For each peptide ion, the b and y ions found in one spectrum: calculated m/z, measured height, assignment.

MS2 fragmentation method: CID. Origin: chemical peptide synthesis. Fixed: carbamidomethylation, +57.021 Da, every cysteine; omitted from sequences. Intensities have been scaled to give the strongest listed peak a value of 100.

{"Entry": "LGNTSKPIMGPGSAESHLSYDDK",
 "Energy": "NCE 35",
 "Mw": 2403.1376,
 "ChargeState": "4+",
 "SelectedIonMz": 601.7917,
 "peakList": {"171.113": [1, "b2"], "189.087": [1, "y3 2+"], "262.140": [15, "y2"], "285.156": [4, "b3"], "293.140": [1, "y7 3+"], "314.135": [1, "y5 2+"], "322.151": [1, "y8 3+"], "349.695": [1, "b7 2+"], "365.165": [1, "y9 3+"], "386.203": [6, "b4"], "406.237": [6, "b8 2+"], "417.854": [1, "y11 3+"], "439.206": [3, "y7 2+"], "469.213": [92, "y13 3+"], "471.758": [6, "b9 2+"], "473.235": [8, "b5"], "482.722": [19, "y8 2+"], "488.220": [60, "y14 3+"], "500.268": [10, "b10 2+"], "531.900": [21, "y15 3+"], "540.230": [3, "y4"], "547.243": [5, "y9 2+"], "569.595": [10, "y16 3+"], "577.305": [2, "b12 2+"], "593.302": [35, "b18 3+"], "601.945": [1, "y17 3+"], "620.821": [1, "b13 2+"], "622.312": [1, "b19 3+"], "626.278": [10, "y11 2+"], "627.262": [6, "y5"], "644.644": [13, "y18 3+"], "654.789": [18, "y12 2+"], "656.340": [4, "b14 2+"], "676.667": [1, "b20 3+"], "698.383": [1, "b7"], "703.315": [100, "y13 2+"], "707.337": [41, "y20 3+"], "720.861": [4, "b15 2+"], "731.826": [87, "y14 2+"], "740.346": [8, "y6"], "745.351": [56, "y21 3+"], "753.351": [3, "b22 3+"], "797.346": [32, "y15 2+"], "811.467": [13, "b8"], "853.888": [2, "y16 2+"], "877.405": [1, "y7"], "889.449": [1, "b18 2+"], "902.415": [11, "y17 2+"], "942.508": [19, "b9"], "964.437": [1, "y8"], "999.529": [16, "b10"], "1072.010": [1, "b21 2+"], "1093.480": [1, "y9"], "1096.582": [1, "b11"], "1164.517": [1, "y10"]}}

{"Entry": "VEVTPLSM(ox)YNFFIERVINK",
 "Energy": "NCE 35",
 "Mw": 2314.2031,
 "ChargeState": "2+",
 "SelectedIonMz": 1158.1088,
 "peakList": {"328.187": [2, "b3"], "374.240": [15, "y3"], "429.234": [20, "b4"], "473.308": [11, "y4"], "526.287": [10, "b5"], "583.340": [5, "y9 2+"], "629.409": [66, "y5"], "639.371": [17, "b6"], "640.362": [9, "y10 2+"], "726.403": [17, "b7"], "758.452": [75, "y6"], "795.411": [5, "y12 2+"], "838.927": [17, "y13 2+"], "871.536": [100, "y7"], "873.439": [27, "b8"], "895.469": [11, "y14 2+"], "971.493": [15, "b16 2+"], "1018.604": [78, "y8"], "1036.502": [21, "b9"], "1044.053": [59, "y17 2+"], "1108.575": [44, "y18 2+"], "1150.545": [7, "b10"], "1165.673": [26, "y9"], "1279.716": [62, "y10"], "1297.613": [24, "b11"], "1442.779": [54, "y11"], "1444.682": [38, "b12"], "1557.766": [11, "b13"], "1589.814": [20, "y12"], "1676.846": [43, "y13"], "1686.808": [10, "b14"], "1789.931": [9, "y14"], "1842.909": [10, "b15"], "1886.983": [51, "y15"], "1941.978": [12, "b16"], "1988.031": [5, "y16"]}}

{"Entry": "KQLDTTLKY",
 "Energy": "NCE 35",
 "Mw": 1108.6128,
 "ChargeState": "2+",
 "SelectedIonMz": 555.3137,
 "peakList": {"182.081": [4, "y1"], "243.140": [1, "b4 2+"], "257.161": [2, "b2"], "310.176": [17, "y2"], "313.181": [1, "y5 2+"], "344.187": [1, "b6 2+"], "370.245": [5, "b3"], "400.729": [1, "b7 2+"], "423.260": [4, "y3"], "427.237": [1, "y7 2+"], "464.777": [5, "b8 2+"], "485.272": [20, "b4"], "491.266": [2, "y8 2+"], "524.308": [6, "y4"], "586.320": [3, "b5"], "625.356": [21, "y5"], "687.367": [11, "b6"], "740.383": [9, "y6"], "800.451": [100, "b7"], "853.467": [22, "y7"], "928.546": [16, "b8"], "981.525": [36, "y8"]}}

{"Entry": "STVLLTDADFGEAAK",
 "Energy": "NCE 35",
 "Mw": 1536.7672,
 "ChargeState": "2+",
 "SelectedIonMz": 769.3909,
 "peakList": {"218.150": [1, "y2"], "288.155": [3, "b3"], "289.187": [6, "y3"], "369.177": [1, "y7 2+"], "401.239": [13, "b4"], "404.695": [1, "y8 2+"], "418.230": [8, "y4"], "462.209": [1, "y9 2+"], "475.251": [17, "y5"], "514.324": [18, "b5"], "569.275": [1, "y11 2+"], "615.371": [12, "b6"], "622.320": [16, "y6"], "625.817": [4, "y12 2+"], "675.351": [11, "y13 2+"], "725.875": [1, "y14 2+"], "730.398": [14, "b7"], "737.346": [24, "y7"], "801.435": [9, "b8"], "808.384": [32, "y8"], "916.462": [13, "b9"], "923.411": [47, "y9"], "1024.458": [100, "y10"], "1063.531": [10, "b10"], "1120.552": [9, "b11"], "1137.542": [34, "y11"], "1249.595": [12, "b12"], "1250.626": [17, "y12"], "1320.632": [4, "b13"], "1349.695": [1, "y13"], "1391.669": [12, "b14"]}}

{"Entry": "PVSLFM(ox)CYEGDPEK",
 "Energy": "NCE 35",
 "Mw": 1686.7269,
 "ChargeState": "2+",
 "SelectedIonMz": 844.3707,
 "peakList": {"276.155": [2, "y2"], "284.160": [8, "b3"], "373.208": [90, "y3"], "397.245": [7, "b4"], "419.185": [1, "y7 2+"], "488.235": [8, "y4"], "499.200": [1, "y8 2+"], "544.313": [14, "b5"], "545.257": [41, "y5"], "572.718": [3, "y9 2+"], "646.252": [22, "y10 2+"], "674.299": [24, "y6"], "691.348": [14, "b6"], "702.794": [6, "y11 2+"], "746.310": [39, "y12 2+"], "837.362": [18, "y7"], "997.393": [49, "y8"], "1014.442": [12, "b8"], "1143.485": [32, "b9"], "1144.429": [76, "y9"], "1200.506": [9, "b10"], "1291.497": [72, "y10"], "1315.533": [100, "b11"], "1404.581": [18, "y11"], "1412.586": [1, "b12"], "1491.613": [56, "y12"], "1541.629": [15, "b13"], "1590.682": [4, "y13"]}}

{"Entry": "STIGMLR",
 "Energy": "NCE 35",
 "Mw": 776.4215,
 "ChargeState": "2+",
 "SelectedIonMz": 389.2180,
 "peakList": {"175.119": [9, "y1"], "189.087": [35, "b2"], "238.636": [1, "y4 2+"], "288.203": [7, "y2"], "295.178": [27, "y5 2+"], "302.171": [8, "b3"], "345.702": [4, "y6 2+"], "359.193": [5, "b4"], "419.243": [8, "y3"], "476.265": [74, "y4"], "490.233": [4, "b5"], "589.349": [100, "y5"], "603.317": [3, "b6"], "690.397": [1, "y6"]}}

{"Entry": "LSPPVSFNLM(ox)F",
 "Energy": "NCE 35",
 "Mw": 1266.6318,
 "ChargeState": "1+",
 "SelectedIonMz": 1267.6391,
 "peakList": {"395.229": [1, "b4"], "426.206": [1, "y3"], "494.297": [1, "b5"], "540.249": [1, "y4"], "581.329": [1, "b6"], "687.317": [1, "y5"], "728.398": [2, "b7"], "774.349": [2, "y6"], "842.441": [2, "b8"], "873.417": [1, "y7"], "955.525": [5, "b9"], "970.470": [1, "y8"], "1067.523": [100, "y9"], "1102.560": [6, "b10"], "1154.555": [1, "y10"]}}